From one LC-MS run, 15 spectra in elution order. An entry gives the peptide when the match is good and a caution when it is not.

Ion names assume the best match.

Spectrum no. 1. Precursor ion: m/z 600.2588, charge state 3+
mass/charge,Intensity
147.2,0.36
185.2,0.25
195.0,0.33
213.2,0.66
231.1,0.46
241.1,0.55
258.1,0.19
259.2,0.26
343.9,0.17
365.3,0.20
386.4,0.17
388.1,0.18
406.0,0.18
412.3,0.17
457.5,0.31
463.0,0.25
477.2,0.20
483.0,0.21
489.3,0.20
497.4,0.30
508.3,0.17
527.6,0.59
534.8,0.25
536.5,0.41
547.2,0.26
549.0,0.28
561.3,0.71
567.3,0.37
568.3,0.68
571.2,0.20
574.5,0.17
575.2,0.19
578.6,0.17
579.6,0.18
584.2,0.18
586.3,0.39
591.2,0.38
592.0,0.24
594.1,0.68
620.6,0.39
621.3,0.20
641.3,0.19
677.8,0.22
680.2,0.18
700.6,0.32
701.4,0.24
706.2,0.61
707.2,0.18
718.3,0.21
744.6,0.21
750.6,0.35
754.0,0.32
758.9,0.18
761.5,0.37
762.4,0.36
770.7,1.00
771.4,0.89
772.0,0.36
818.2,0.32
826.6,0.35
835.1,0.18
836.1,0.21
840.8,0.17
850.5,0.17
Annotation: y1 +K (147.2), y7 (850.5), y12 2+ (706.2), y13 2+ +E (770.7), b3 +(+42.01)-SEE (388.1), y2-H2O (258.1), a2 (231.1), b2 or y2-NH3 (259.2)
Peptide: (+42.01)-SEESSHYSTEKESEK [strong, 90%]
PTMs: acetylation on the N-terminus | Calculated monoisotopic mass: 1797.7541 Da | Error: +0.3 ppm | Cleavages seen: 4 of 14 | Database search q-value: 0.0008

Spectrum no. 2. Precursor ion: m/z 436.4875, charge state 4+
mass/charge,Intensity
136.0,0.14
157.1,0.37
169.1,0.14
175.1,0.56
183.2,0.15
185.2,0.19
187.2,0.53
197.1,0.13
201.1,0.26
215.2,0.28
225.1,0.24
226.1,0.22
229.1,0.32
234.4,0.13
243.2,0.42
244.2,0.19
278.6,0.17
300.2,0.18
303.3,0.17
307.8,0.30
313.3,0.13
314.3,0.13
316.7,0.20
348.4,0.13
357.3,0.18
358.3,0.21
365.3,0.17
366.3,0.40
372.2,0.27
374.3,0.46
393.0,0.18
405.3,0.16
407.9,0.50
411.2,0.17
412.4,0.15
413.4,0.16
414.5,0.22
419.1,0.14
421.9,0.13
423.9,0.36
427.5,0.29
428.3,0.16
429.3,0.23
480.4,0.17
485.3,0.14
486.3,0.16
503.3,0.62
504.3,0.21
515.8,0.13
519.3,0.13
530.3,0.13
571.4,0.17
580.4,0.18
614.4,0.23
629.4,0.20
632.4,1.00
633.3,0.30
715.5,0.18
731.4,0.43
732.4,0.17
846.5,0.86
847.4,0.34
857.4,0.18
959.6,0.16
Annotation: y1 +R (175.1), y2 +K (303.3), y3 +A (374.3), y4 +E (503.3), y5 +E (632.4), y5 2+ (316.7), y6 +V (731.4), y6 2+ (366.3), y7 +D (846.5), y7 2+ (423.9), y8 +I (959.6), y8 2+ (480.4), y9 2+ +A (515.8), y10 2+ +E (580.4), b4 (485.3), b7 2+ +VEA (393.0), y1-H2O (157.1), y4-NH3 (486.3), y5-H2O (614.4), b2-H2O (225.1), a2 (215.2), b2 or b4 2+ (243.2), y4 iso1 (504.3), y5 iso1 (633.3), y6 iso1 (732.4), y7 iso1 (847.4)
Peptide: (+42.01)-LSNKVEAIDVEEAKR [strong, 85%]; or something else [very weak, 15%]
PTMs: acetylation on the N-terminus | Calculated monoisotopic mass: 1741.9210 Da | Error: -0.1 ppm | Cleavages seen: 11 of 14

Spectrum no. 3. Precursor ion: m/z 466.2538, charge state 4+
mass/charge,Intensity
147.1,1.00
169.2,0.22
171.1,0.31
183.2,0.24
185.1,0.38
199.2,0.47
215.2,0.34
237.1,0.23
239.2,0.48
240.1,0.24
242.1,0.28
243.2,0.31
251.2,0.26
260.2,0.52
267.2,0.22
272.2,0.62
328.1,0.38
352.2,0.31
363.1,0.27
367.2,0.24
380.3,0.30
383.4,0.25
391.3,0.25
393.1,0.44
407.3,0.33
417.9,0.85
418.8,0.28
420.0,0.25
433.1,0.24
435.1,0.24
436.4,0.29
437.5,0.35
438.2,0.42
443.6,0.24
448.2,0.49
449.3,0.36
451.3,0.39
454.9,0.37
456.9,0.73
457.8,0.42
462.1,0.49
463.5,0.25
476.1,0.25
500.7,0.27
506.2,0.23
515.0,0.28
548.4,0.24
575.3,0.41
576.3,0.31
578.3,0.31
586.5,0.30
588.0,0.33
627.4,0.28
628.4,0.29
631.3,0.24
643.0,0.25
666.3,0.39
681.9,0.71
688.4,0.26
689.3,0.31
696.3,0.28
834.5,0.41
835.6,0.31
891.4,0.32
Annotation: y1 +K (147.1), y2 +L (260.2), y6 (666.3), y8 +PA (834.5), y8 2+ (417.9), y11 2+ +AEH (586.5), y11 3+ (391.3), y12 2+ +I (643.0), b2 +(+26.02)-DG (199.2), b3 +E (328.1), b5 +LH (578.3), b8 +IAE (891.4), b9 2+ +H (515.0), b12 2+ +PAG (627.4), b13 2+ +H (696.3), y2-H2O (242.1), a2 (171.1)
Peptide: (+26.02)-DGELHIAEHPAGHLVLK [strong, 85%]; or something else [very weak, 15%]
PTMs: an acetaldehyde adduct on the N-terminus | Calculated monoisotopic mass: 1860.9846 Da | Error: +0.8 ppm | Cleavages seen: 11 of 16 | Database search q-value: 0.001

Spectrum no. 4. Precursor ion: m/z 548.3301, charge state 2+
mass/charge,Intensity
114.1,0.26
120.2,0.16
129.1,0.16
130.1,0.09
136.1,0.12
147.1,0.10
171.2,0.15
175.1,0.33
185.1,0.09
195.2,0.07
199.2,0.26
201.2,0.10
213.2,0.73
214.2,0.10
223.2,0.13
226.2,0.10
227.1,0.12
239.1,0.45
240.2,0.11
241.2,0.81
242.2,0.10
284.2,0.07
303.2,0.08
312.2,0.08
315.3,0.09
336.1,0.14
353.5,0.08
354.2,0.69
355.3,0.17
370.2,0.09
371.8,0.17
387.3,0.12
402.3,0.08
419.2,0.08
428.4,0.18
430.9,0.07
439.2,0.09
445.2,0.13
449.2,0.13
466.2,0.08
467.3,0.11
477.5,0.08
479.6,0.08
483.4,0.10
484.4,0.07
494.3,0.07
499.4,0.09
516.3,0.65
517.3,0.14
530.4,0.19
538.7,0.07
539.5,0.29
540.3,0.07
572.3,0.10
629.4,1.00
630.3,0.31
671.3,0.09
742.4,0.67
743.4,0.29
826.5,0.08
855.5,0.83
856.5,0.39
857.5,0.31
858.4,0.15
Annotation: y1 +R (175.1), y3 +PD (387.3), y5 +GK (572.3), y6 +G (629.4), y6 2+ (315.3), y7 +I (742.4), y7 2+ (371.8), y8 +L (855.5), y8 2+ (428.4), b2 +(+42.01)-VV (241.2), b3 +L (354.2), b4 +I (467.3), y3-NH3 (370.2), y8-H2O 2+ (419.2), b2-H2O (223.2), b3-H2O (336.1), a1 (114.1), a2 (213.2), p-H2O 2+ (539.5), b3 iso1 (355.3), y6 iso1 (630.3), y7 iso1 (743.4), y8 iso1 (856.5)
Peptide: (+42.01)-VVLIGGKPDR [moderate, 80%]; or something else [very weak, 20%]

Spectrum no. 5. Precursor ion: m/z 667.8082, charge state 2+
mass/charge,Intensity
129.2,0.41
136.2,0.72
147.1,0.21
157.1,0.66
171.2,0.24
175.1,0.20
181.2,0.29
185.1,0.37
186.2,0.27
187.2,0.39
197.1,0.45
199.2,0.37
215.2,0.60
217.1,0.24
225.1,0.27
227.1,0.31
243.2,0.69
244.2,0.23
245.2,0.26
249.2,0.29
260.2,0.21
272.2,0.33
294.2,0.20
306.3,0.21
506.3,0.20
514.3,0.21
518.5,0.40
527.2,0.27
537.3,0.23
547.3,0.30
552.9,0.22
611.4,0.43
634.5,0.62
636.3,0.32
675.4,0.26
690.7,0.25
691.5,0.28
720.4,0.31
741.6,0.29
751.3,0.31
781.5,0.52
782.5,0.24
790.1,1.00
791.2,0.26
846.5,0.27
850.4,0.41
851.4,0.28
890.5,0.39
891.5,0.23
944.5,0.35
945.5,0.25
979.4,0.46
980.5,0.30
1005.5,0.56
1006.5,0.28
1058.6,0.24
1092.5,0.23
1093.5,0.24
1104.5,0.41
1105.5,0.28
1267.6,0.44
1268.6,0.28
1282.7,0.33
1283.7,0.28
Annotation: y1 +K (147.1), y5 (636.3), y6 +D (751.3), y7 +V (850.4), y8 +E (979.4), y9 +L (1092.5), b2 +(+42.01)-EA (243.2), y1-H2O (129.2), b2-H2O (225.1), a2 (215.2), y7 iso1 (851.4), y8 iso1 (980.5)
Peptide: (+42.01)-EALEVDWSSEK [very weak, 35%]; or something else [moderate, 65%]

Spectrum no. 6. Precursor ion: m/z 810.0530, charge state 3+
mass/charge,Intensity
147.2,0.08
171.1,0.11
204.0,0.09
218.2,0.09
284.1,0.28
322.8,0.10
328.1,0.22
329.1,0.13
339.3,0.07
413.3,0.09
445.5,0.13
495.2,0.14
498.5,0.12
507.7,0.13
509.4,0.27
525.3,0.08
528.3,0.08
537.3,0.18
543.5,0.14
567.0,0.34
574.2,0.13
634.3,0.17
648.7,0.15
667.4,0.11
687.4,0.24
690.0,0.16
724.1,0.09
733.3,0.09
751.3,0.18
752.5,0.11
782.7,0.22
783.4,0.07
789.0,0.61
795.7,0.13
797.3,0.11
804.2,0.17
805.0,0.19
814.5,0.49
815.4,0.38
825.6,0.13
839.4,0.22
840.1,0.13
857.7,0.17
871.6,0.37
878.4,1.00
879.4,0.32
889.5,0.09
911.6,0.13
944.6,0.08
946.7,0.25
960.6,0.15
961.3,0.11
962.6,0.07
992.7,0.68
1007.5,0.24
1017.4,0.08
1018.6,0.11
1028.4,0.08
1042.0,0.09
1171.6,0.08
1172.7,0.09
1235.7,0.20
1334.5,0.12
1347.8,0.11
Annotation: y1 +K (147.2), y2 +A (218.2), y5 +EVQ (574.2), y6 +L (687.4), y8 +GI (857.7), y16 2+ (946.7), b5 (537.3), b7 +LT (751.3), b9 +HE (1017.4), b10 2+ +D (567.0), b14 2+ (814.5), b15 2+ +I (871.6), b17 2+ +LE (992.7), b18 2+ +V (1042.0), y3-H2O (328.1), y7-NH3 (783.4), y11 2+ or b11 2+ (648.7), b7-H2O or y19-H2O 3+ (733.3), y14 2+ or y8-H2O (839.4), p-H2O 3+ (804.2)
Peptide: RGATELTHEDYM(+15.99)EGILEVQAK plus a sodium ion in place of a proton (+21.982 Da), site not determined [strong, 90%]

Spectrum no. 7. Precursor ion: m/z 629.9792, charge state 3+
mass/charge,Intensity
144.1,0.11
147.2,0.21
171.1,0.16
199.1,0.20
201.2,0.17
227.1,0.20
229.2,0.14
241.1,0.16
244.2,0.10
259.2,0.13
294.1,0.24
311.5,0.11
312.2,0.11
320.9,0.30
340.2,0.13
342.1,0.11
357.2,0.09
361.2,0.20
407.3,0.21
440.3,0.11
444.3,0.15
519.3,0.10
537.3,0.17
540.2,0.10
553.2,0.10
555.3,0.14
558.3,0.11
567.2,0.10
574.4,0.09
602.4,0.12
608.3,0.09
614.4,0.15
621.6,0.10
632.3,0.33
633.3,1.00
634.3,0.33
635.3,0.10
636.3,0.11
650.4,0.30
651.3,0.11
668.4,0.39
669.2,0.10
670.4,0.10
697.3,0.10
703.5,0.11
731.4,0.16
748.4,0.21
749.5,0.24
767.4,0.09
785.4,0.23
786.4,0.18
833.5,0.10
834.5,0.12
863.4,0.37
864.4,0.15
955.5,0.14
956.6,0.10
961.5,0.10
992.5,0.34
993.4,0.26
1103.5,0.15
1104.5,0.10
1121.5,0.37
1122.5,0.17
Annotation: y1 +K (147.2), y2 +F (294.1), y3 +L (407.3), y5 +PE (633.3), y6 +D (748.4), y7 +D (863.4), y8 +E (992.5), y9 +E (1121.5), b2 +(+42.01)-EG (229.2), b3 +K (357.2), b5 +PT (555.3), b6 +I (668.4), b7 +V (767.4), y4-NH3 (519.3), y6-NH3 (731.4), b5-H2O (537.3), b6-H2O (650.4), a1 (144.1), a2 (201.2), y5 iso1 (634.3), b6 iso1 (669.2), y7 iso1 (864.4), y8 iso1 (993.4), y9 iso1 (1122.5)
Peptide: (+42.01)-EGKPTIVEEDDPELFK [strong, 90%]
PTMs: acetylation on the N-terminus | Calculated monoisotopic mass: 1886.9149 Da | Error: +0.4 ppm | Cleavages seen: 12 of 15

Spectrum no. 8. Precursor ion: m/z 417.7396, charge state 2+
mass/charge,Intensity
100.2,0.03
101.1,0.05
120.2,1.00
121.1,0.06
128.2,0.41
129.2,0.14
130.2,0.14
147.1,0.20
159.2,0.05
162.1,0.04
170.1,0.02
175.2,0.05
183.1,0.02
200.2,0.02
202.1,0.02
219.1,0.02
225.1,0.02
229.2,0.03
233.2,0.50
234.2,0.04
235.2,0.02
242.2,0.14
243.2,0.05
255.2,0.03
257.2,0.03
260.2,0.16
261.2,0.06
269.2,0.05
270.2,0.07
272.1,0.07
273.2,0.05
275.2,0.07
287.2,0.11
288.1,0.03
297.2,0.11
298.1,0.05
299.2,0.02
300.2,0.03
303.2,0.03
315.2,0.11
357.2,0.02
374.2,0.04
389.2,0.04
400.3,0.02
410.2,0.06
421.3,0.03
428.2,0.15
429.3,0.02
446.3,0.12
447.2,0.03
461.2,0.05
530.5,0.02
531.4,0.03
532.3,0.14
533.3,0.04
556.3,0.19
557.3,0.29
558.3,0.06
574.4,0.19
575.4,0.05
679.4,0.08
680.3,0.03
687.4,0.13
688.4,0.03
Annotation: y1 +K (147.1), y2 +L (260.2), y5 +ASN (532.3), y6 +F (679.4), b2 +(+42.01)-IF (303.2), y1-NH3 (130.2), y2-H2O (242.2), b5-H2O (557.3), a1 (128.2), a2 (275.2), imm. F (120.2), y5 iso1 (533.3), y6 iso1 (680.3)
Peptide: (+42.01)-IFASNLK [strong, 90%]
PTMs: acetylation on the N-terminus | Calculated monoisotopic mass: 833.4647 Da | Error: -0.1 ppm | Cleavages seen: 4 of 6 | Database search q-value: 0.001

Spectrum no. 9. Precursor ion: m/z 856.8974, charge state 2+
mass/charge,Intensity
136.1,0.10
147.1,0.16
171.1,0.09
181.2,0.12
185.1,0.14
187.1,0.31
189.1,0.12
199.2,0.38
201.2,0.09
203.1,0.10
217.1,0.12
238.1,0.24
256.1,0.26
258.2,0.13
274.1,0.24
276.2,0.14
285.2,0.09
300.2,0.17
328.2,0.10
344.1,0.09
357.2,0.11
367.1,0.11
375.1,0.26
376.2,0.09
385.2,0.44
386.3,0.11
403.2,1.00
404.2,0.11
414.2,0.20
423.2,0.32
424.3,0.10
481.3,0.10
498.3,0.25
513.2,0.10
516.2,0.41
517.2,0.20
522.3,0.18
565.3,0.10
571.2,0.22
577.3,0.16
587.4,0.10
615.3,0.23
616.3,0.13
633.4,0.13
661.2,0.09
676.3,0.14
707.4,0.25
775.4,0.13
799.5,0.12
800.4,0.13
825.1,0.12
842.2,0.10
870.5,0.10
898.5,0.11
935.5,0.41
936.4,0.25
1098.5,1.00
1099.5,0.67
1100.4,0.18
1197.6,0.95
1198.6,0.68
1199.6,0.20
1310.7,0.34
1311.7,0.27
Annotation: y1 +K (147.1), y2 +E (276.2), y3 +F (423.2), y4 +V (522.3), y6 +GQ (707.4), y7 +C(+125.05) (935.5), y8 +Y (1098.5), y9 +V (1197.6), y10 +I (1310.7), b2 +(+42.01)-SS (217.1), b3 +G (274.1), b4 +E (403.2), b5 +I (516.2), b6 +V (615.3), y2-H2O (258.2), y5-NH3 (633.4), b2-H2O (199.2), b3-H2O (256.1), b4-H2O (385.2), b5-H2O (498.3), a2 (189.1), a4 (375.1), imm. Y (136.1), b4-H2O iso1 (386.3), b4 iso1 (404.2), y3 iso1 (424.3), y7 iso1 (936.4), y8 iso1 (1099.5), y9 iso1 (1198.6), y10 iso1 (1311.7)
Peptide: (+42.01)-SSGEIVYC(+125.05)GQVFEK [moderate, 80%]; or something else [very weak, 20%]

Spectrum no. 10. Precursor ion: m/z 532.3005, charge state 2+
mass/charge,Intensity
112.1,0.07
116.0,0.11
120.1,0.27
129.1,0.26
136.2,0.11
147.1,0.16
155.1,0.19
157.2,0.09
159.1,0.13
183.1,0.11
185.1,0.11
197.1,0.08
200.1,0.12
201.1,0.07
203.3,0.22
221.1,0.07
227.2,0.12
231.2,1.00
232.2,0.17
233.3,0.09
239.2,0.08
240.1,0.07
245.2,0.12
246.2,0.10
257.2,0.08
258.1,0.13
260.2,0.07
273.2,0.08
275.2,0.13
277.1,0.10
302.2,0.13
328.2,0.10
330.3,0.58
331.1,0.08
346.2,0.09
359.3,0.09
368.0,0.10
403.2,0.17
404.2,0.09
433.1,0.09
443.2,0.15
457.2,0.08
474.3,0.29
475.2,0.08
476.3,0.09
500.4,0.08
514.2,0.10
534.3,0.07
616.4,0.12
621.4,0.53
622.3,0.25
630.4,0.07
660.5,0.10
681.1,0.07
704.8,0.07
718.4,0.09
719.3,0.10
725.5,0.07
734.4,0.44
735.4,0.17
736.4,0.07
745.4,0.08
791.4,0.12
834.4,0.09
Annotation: y1 +K (147.1), y2 +Q (275.2), y3 +A (346.2), y4 +G (403.2), y5 +A (474.3), y6 +F (621.4), y7 +I (734.4), b2 +(+26.02)-FG (231.2), b3 +V (330.3), b4 +I (443.2), b7 +FAG (718.4), y1-H2O (129.1), y2-H2O (257.2), y2-NH3 (258.1), y3-H2O (328.2), a3 (302.2), imm. F (120.1), y5 iso1 (475.2), y6 iso1 (622.3), y7 iso1 (735.4)
Peptide: (+26.02)-FGVIFAGAQK [strong, 90%]
PTMs: an acetaldehyde adduct on the N-terminus | Calculated monoisotopic mass: 1062.5862 Da | Error: +0.2 ppm | Cleavages seen: 8 of 9 | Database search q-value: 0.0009

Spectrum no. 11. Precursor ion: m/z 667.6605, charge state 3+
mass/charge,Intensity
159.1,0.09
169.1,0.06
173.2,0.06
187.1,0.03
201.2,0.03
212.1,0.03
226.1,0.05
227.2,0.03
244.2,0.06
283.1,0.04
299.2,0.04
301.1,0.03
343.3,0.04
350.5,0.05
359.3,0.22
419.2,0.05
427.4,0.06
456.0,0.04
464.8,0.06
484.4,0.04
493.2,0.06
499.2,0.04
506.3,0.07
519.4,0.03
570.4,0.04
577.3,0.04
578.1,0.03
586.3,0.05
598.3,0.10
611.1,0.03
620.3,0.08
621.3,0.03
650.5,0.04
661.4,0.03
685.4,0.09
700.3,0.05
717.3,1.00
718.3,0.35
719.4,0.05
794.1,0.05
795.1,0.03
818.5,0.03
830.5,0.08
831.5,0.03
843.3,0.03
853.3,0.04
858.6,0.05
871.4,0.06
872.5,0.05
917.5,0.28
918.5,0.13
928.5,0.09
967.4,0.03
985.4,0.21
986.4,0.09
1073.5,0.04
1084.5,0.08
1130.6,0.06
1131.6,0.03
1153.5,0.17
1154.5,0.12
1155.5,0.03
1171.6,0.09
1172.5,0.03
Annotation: y4 (506.3), y5 +N (620.3), y6 +P (717.3), y6 2+ (359.3), y7 +I (830.5), y8 +S (917.5), y10 +GV (1073.5), y11 +G (1130.6), b4 (499.2), b5 +V (598.3), b6 +S (685.4), b6 2+ (343.3), b7 +W (871.4), b8 +G (928.5), b8 2+ (464.8), b9 +G (985.4), b9 2+ (493.2), b10 +V (1084.5), b11 +S (1171.6), b11 2+ (586.3), b9-H2O (967.4), b11-H2O (1153.5), imm. W (159.1), y5 iso1 (621.3), y6 iso1 (718.3), y8 iso1 (918.5), b9 iso1 (986.4), y11 iso1 (1131.6), b11-H2O iso1 (1154.5), b11 iso1 (1172.5)
Peptide: (+42.01)-HTAM(+15.99)VSWGGVSIPNSPFR [weak, 55%]; or something else [weak, 45%]

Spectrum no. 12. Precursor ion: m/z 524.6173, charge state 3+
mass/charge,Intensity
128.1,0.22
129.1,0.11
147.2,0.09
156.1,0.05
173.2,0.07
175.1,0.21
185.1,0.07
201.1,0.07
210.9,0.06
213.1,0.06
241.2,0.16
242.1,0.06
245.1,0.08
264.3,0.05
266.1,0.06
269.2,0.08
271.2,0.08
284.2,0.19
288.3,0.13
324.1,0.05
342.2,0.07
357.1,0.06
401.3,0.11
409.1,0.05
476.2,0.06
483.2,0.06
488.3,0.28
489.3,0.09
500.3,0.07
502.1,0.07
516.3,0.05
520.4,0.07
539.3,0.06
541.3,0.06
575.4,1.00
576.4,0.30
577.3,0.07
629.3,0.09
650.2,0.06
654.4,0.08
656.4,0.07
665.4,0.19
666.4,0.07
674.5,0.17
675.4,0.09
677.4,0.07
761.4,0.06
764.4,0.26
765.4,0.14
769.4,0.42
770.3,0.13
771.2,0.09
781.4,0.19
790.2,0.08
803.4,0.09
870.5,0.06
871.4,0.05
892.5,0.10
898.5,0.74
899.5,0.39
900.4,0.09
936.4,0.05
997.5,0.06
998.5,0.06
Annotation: y1 +R (175.1), y2 +L (288.3), y3 +L (401.3), y3 2+ (201.1), y4 +S (488.3), y5 +S (575.4), y6 +V (674.5), y7 +E (803.4), y9 2+ +ID (516.3), b4 (541.3), b5 +I (654.4), b6 +D (769.4), b7 +E (898.5), b8 +V (997.5), y6-H2O (656.4), y4 iso1 (489.3), y5 iso1 (576.4), y6 iso1 (675.4), b6 iso1 (770.3), b7 iso1 (899.5)
Peptide: (+42.01)-NLRDIDEVSSLLR [strong, 85%]; or something else [very weak, 15%]
PTMs: acetylation on the N-terminus | Calculated monoisotopic mass: 1570.8315 Da | Error: -0.9 ppm | Cleavages seen: 9 of 12 | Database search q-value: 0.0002

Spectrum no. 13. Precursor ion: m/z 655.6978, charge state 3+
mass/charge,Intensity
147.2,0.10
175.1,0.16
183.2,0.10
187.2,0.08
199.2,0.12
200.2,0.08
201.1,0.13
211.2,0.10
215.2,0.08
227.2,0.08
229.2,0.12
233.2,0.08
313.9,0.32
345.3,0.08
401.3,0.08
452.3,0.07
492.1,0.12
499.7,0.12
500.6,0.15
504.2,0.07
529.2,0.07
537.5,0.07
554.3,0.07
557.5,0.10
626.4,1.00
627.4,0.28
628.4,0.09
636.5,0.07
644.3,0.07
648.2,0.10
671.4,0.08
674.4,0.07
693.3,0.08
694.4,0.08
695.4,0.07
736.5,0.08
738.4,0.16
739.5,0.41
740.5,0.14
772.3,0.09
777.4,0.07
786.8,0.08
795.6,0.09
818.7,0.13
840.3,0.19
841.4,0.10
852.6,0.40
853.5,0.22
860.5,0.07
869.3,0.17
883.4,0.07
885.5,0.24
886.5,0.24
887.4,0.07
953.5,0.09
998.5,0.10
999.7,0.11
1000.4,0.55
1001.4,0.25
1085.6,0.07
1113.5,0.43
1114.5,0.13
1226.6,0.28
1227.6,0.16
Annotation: y1 +R (175.1), y3 +LI (401.3), y4 +Q (529.2), y5 +P (626.4), y5 2+ (313.9), y6 +I (739.5), y7 +L (852.6), y11 2+ (648.2), y14 2+ +SRP (818.7), y15 2+ +T (869.3), b2 +(+42.01)-DA (229.2), b9 (1000.4), b9 2+ (500.6), b10 +I (1113.5), b10 2+ (557.5), b11 +L (1226.6), b2-H2O (211.2), a2 or y3 2+ (201.1), y5 iso1 (627.4), y6 iso1 (740.5), y7 iso1 (853.5), b9 iso1 (1001.4), b10 iso1 (1114.5), b11 iso1 (1227.6)
Peptide: (+42.01)-DATSRPTDNILIPQLIR [moderate, 75%]; or something else [very weak, 25%]

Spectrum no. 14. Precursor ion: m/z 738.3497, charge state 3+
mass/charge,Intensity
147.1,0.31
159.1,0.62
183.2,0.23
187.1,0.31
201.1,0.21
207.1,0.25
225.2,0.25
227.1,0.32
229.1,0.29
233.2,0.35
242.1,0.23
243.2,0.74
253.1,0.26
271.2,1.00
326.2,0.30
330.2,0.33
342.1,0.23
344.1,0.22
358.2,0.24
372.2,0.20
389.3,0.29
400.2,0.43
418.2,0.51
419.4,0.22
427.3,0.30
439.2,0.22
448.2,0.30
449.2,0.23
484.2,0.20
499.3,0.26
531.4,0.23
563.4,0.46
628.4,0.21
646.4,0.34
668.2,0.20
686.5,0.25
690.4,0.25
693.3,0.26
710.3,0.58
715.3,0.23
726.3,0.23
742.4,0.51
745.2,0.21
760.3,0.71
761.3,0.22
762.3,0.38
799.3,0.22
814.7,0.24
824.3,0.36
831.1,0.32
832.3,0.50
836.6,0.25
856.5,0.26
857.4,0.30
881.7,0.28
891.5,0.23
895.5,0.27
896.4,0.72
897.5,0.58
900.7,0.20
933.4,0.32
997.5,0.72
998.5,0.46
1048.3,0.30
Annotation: y1 +K (147.1), y4 +AET (448.2), y5 +D (563.4), y6 +M(+15.99) (710.3), y7 +W (896.4), y8 +T (997.5), y8 2+ (499.3), b2 +(+42.01)-EV (271.2), b3 +F (418.2), b4 +I (531.4), b6 +QT (760.3), b2-H2O (253.1), b3-H2O (400.2), b6-H2O (742.4), b7-NH3 (856.5), a2 (243.2), imm. W (159.1), b6 iso1 (761.3), y8 iso1 (998.5)
Peptide: (+42.01)-EVFIQTLDDLTWM(+15.99)DAETK [moderate, 80%]; or something else [very weak, 20%]

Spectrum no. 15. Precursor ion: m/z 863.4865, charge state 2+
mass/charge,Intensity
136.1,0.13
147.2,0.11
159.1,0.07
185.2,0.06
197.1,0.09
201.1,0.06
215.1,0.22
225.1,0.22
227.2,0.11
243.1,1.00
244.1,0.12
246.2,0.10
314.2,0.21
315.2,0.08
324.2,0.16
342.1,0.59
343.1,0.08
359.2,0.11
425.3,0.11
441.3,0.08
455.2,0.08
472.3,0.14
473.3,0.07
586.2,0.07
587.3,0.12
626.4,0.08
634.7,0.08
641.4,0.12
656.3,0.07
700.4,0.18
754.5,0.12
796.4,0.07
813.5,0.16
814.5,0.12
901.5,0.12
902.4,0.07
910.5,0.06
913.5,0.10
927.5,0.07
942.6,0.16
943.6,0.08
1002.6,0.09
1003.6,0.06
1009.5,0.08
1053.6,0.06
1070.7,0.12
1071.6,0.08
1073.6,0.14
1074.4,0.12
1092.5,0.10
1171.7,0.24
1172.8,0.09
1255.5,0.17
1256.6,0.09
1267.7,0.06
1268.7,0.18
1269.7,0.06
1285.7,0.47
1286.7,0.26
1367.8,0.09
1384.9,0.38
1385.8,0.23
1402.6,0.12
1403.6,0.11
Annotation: y1 +K (147.2), y2 +V (246.2), y3 +L (359.2), y4 +L (472.3), y5 +D (587.3), y6 +L (700.4), y7 +L (813.5), y8 +E (942.6), y9 +Q (1070.7), y10 +T (1171.7), y11 +N (1285.7), y12 +V (1384.9), b2 +(+42.01)-EA (243.1), b3 +V (342.1), b4 +V (441.3), b6 +NT (656.3), b8 +QE (913.5), y7-NH3 (796.4), y9-NH3 (1053.6), y11-H2O (1267.7), y11-NH3 (1268.7), b2-H2O (225.1), b3-H2O (324.2), b9-NH3 (1009.5), a2 (215.1), a3 (314.2), y12-NH3 or b12 (1367.8), y8 iso1 (943.6), y9 iso1 (1071.6), y10 iso1 (1172.8), y11-NH3 iso1 (1269.7), y11 iso1 (1286.7), y12 iso1 (1385.8)
Peptide: (+42.01)-EAVVNTQELLDLLVK [moderate, 75%]; or something else [very weak, 25%]

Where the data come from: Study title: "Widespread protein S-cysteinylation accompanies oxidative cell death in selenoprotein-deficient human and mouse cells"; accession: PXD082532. Species listed for the study: Homo sapiens and Mus musculus. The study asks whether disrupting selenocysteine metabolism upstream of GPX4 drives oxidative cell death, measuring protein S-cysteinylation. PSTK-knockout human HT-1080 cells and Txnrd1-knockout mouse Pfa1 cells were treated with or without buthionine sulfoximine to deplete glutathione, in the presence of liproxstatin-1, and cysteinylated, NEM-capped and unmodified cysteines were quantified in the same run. The sample was digested using trypsin. MS instrument: Orbitrap Fusion Lumos | fragmentation: HCD. The fragment scans are low resolution (about ±0.5 m/z).